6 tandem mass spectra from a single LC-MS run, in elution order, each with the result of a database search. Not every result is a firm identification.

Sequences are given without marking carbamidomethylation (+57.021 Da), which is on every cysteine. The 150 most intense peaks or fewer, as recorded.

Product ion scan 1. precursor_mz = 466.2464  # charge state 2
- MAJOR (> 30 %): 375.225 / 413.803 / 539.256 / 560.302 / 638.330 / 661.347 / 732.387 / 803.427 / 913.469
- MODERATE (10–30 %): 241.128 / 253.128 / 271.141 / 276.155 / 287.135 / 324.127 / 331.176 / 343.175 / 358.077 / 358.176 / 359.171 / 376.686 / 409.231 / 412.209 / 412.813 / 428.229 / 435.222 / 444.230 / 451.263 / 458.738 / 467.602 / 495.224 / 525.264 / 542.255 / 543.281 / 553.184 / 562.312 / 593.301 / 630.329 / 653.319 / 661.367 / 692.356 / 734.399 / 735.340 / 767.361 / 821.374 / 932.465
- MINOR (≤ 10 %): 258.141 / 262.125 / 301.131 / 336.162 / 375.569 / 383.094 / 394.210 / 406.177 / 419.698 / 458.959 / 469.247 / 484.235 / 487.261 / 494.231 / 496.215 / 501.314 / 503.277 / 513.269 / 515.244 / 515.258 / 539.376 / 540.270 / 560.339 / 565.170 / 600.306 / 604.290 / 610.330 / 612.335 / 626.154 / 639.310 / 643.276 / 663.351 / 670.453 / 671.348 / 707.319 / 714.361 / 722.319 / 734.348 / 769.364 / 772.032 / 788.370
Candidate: QAATGQVEK 99%
Mods: none
Error: +1.3 ppm
Bonds covered: 7 of 8
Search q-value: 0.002
From protein: Large ribosomal subunit protein uL29 (rpmC, B8H4E2)
Protein positions: 31-39
Protein's organism: Caulobacter vibrioides
Cleavage: one end was not made by the enzyme
Peaks accounted for: 732.387 y7, 661.347 y6, 638.330 b7-H2O, 560.302 y5, 375.225 y3, 539.256 b6-H2O, 803.427 y8, 331.176 y6^2, 767.361 b8-H2O, 253.128 b3-H2O, 287.135 internal TGQ, 543.281 y5-NH3, 271.141 b3, 276.155 y2, 639.310 b7-NH3, 258.141 y2-H2O, 503.277 y4

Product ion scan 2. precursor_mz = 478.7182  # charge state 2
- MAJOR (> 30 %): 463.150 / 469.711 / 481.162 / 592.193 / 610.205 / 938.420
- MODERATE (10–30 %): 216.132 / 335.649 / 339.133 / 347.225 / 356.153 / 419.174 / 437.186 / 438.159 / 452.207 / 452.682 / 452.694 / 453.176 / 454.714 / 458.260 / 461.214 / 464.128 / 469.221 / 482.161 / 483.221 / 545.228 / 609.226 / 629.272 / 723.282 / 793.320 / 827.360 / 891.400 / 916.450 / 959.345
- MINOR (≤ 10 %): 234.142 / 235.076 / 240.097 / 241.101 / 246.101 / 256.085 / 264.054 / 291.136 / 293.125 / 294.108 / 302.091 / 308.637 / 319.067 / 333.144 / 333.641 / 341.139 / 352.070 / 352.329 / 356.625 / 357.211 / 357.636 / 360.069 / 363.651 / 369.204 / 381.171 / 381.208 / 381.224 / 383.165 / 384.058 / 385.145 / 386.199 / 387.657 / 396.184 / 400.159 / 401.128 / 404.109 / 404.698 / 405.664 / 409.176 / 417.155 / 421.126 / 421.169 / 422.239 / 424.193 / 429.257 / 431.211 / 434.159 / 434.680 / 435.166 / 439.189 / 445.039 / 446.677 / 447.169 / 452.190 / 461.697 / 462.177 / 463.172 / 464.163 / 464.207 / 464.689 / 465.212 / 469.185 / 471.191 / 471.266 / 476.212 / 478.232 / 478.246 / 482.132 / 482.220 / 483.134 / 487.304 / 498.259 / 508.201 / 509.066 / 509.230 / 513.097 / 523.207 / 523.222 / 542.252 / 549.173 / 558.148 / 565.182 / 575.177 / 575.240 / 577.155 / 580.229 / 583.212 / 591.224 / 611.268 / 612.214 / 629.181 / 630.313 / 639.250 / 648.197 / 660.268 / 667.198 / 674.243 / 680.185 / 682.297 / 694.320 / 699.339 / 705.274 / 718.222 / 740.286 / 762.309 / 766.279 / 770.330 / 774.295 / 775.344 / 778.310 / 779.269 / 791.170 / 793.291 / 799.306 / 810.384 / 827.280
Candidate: QQAEEISK and an aluminium ion in place of three protons (+23.958 Da), position not fixed by the fragments 90%
From protein: Large ribosomal subunit protein bL12 (rplL, B8GZW2)
Protein positions: 108-115
Protein's organism: Caulobacter vibrioides
Peaks accounted for: 463.150 b4-H2O, 592.193 b5-H2O, 469.711 p-H2O^2, 610.205 b5, 481.162 b4, 482.161 b4 iso1, 464.128 b4-NH3, 629.272 y5, 347.225 y3, 216.132 y2-H2O, 458.260 y4-H2O, 723.282 b6, 611.268 y5-H2O, 234.142 y2, 240.097 b2-NH3, 682.297 y6-H2O, 705.274 b6-H2O, 793.291 b7-NH3

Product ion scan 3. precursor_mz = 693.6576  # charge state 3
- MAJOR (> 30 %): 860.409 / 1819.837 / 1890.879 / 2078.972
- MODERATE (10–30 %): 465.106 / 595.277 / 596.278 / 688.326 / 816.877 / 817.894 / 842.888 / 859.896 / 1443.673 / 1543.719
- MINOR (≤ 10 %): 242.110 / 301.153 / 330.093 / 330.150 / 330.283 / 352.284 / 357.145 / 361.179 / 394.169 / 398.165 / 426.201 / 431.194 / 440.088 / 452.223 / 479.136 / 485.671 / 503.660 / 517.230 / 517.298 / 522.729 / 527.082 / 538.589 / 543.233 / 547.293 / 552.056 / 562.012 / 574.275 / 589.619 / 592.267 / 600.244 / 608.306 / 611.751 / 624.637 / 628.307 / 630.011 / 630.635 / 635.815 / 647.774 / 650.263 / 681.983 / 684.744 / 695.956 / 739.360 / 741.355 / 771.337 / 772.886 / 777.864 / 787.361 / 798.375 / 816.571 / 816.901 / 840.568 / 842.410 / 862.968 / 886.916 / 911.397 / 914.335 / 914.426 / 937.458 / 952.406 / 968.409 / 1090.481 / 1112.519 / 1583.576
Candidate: STATSSTTSQ[Deamidated]HHIMGVYNR 95%
Mods: deamidation on Q10
Error: +1.1 ppm
Bonds covered: 9 of 18
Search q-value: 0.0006
From protein: Acetylornithine aminotransferase 2 (argD2, Q9A652)
Protein positions: 2-20
Protein's organism: Caulobacter vibrioides
Peaks accounted for: 1890.879 y17, 1819.837 y16, 859.896 y15^2, 1443.673 y12, 1090.481 b11, 628.307 y10^2, 608.306 y5, 242.110 b3-H2O, 452.223 y3, 739.360 y6, 361.179 b4, 517.230 b6-H2O, 886.916 b17-H2O^2

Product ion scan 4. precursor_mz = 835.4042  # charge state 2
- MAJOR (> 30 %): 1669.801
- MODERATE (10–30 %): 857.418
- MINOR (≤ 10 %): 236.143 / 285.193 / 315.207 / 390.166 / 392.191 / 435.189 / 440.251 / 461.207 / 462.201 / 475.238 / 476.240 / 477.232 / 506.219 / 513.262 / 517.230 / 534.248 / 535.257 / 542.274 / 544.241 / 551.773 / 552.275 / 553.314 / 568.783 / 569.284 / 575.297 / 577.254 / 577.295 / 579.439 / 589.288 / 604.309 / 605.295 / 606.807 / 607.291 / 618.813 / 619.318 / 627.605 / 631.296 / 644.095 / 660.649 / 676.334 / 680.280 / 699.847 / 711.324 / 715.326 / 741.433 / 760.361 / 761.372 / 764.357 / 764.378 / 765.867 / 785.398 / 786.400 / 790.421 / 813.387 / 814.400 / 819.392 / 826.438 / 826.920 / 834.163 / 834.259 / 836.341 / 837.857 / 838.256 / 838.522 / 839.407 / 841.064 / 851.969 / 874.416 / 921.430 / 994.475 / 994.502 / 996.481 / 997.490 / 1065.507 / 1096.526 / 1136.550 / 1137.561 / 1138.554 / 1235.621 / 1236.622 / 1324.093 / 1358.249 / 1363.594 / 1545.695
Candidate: AAQ[Deamidated]YVAAHPGEVCPAK 85% or something else 15%
Mods: deamidation on Q3
Error: +0.5 ppm
Bonds covered: 10 of 15
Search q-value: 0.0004
From protein: Alkyl hydroperoxide reductase C (CCNA_03012, A0A0H3CDP2)
Protein positions: 154-169
Protein's organism: Caulobacter vibrioides
Peaks accounted for: 1669.801 p, 857.418 y8, 813.387 b8, 994.475 y9, 676.334 b7, 568.783 y11^2, 605.295 b6, 764.357 y14^2, 569.284 y11^2 iso1, 1065.507 y10, 1136.550 y11, 760.361 y7, 534.248 b5, 699.847 y13^2, 589.288 b12-H2O^2, 315.207 y3, 435.189 b4, 517.230 b5-NH3, 475.238 y4, 1235.621 y12, 577.295 a6, 785.398 a8, 1236.622 y12 iso1, 839.407 y8-H2O, 1137.561 y11 iso1

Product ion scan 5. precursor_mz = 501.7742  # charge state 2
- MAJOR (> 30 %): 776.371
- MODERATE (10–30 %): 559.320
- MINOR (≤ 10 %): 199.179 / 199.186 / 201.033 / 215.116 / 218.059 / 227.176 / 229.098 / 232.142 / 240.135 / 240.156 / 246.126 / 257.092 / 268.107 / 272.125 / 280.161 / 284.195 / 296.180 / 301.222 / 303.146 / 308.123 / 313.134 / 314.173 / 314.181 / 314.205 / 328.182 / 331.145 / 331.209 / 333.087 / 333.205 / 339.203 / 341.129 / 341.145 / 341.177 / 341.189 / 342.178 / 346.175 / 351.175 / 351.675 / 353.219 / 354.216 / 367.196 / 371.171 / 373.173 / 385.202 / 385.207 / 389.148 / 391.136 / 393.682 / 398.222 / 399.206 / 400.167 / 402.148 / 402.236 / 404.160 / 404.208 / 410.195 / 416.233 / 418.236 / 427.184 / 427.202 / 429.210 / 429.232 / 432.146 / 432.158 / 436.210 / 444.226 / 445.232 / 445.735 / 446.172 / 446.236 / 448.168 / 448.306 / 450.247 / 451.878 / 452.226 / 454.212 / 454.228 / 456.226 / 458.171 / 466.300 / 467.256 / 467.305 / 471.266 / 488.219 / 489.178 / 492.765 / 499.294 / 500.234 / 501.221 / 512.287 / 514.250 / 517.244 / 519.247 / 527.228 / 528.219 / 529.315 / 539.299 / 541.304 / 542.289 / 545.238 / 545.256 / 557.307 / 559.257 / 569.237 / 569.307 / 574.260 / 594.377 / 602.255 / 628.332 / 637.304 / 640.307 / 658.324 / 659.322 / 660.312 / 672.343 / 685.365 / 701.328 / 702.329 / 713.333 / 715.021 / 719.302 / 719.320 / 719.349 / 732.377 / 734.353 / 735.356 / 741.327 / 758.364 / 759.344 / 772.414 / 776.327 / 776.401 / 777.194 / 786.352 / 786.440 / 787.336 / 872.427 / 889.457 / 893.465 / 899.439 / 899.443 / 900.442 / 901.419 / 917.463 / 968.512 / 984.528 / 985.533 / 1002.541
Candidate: LLGFDD[Dehydrated]RGK 20% or LLGFD[Dehydrated]DRGK 15% or something else 65%
The doubt is over which residue is modified.
Peaks accounted for for the first candidate: 776.371 y7, 445.232 y8^2, 719.349 y6, 889.457 y8, 1002.541 p, 759.344 y7-NH3, 284.195 b3, 227.176 b2, 199.179 a2, 701.328 y6-H2O, 702.329 y6-H2O iso1, 445.735 y8^2 iso1, 492.765 p-H2O^2, 758.364 y7-H2O, 872.427 y8-NH3, 351.175 y6-H2O^2, 351.675 y6-H2O^2 iso1

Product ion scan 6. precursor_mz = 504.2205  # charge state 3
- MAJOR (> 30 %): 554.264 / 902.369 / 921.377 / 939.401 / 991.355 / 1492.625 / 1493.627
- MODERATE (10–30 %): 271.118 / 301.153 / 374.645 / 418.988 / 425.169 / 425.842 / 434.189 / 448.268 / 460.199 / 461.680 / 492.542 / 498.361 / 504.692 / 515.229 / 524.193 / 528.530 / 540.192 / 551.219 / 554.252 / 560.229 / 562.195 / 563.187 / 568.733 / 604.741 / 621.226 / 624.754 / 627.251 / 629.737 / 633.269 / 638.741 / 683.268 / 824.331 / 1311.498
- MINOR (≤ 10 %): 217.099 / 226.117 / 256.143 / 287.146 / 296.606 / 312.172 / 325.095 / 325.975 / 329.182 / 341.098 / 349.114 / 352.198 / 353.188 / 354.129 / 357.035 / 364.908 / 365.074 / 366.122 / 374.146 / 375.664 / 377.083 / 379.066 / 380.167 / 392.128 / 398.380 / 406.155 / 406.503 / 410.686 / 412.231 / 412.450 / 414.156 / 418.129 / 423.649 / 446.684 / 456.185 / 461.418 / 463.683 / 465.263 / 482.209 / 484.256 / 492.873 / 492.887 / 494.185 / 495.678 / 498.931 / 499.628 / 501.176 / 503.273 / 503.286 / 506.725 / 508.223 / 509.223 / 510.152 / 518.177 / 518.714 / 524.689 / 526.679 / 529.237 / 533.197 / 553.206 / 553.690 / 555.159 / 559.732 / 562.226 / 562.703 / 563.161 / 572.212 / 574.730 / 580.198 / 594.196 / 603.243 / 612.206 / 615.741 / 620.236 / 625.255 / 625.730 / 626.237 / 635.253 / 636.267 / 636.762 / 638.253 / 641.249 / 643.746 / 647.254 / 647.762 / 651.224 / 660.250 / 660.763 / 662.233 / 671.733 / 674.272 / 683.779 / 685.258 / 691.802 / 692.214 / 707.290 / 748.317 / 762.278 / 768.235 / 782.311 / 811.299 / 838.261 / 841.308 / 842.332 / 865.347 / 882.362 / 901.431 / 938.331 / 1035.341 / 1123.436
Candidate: QLQSDPWDGVEAK with a calcium ion in place of two protons (+37.947 Da) (unlocalised) 40% or something else 60%
Peaks accounted for: 991.355 b8-NH3, 939.401 y8, 921.377 y8-H2O, 824.331 y7-H2O, 554.252 b5-H2O, 461.680 y8-NH3^2, 352.198 b3-H2O, 518.714 y9-H2O^2, 353.188 b3-NH3, 562.226 y10-H2O^2, 638.253 y6-H2O, 635.253 y11^2, 1123.436 y10-H2O, 842.332 y7, 329.182 y3-H2O, 691.802 y12^2

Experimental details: The sample under study is from Caulobacter vibrioides NA1000. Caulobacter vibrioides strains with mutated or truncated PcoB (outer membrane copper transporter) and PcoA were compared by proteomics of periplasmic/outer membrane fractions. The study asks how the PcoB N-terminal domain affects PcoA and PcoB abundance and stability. The sample: strain: NA1000; medium: PYE. Proteolytic enzyme: trypsin. Instrument = timsTOF Pro.